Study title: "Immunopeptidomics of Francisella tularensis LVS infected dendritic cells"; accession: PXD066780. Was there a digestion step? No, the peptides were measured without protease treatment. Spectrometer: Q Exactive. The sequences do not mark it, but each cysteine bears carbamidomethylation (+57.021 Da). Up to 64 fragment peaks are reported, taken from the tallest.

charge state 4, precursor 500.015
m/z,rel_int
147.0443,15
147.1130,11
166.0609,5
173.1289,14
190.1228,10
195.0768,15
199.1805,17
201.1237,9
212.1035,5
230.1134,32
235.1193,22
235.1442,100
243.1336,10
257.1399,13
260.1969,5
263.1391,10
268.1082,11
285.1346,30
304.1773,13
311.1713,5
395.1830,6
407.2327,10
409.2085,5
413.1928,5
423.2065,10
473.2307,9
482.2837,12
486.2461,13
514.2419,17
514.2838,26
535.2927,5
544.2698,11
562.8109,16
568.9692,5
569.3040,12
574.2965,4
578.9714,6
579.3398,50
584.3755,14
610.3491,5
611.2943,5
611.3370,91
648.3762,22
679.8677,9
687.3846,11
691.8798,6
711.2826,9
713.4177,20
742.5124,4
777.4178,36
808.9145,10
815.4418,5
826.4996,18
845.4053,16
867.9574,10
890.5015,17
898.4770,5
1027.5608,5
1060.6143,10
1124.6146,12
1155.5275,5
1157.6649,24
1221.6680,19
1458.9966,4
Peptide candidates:
- YVTQFHPPHIEIQM(ox)LK, secure
Protein: Beta-2-microglobulin (B2m, P01887); Observed mass: 1996.031 Da
Fragment ions:
ion	m/z
y1	147.1130
internal VT-CO	173.1289
internal VT	201.1237
internal TQ-H2O	212.1035
internal TQ	230.1134
internal HP	235.1193
a2	235.1442
internal IE	243.1336
internal FH-CO	257.1399
y2	260.1969
b2	263.1391
internal FH	285.1346
y3	407.2327
internal QFH	413.1928
y8-CH4SO^2+	482.2837
internal TQFH	514.2419
y8^2+	514.2838
y4	535.2927
y9^2+	562.8109
internal PPHIE	574.2965
y14^3+	578.9714
y10-CH4SO^2+	579.3398
y5-CH4SO	584.3755
y10^2+	611.3370
y5	648.3762
y11^2+	679.8677
internal PPHIEI	687.3846
y6-CH4SO	713.4177
y6	777.4178
y13-NH3^2+	808.9145
y7-CH4SO	826.4996
y14^2+	867.9574
y7	890.5015
y8	1027.5608
y9-CH4SO	1060.6143
y9	1124.6146
y10-CH4SO	1157.6649
y10	1221.6680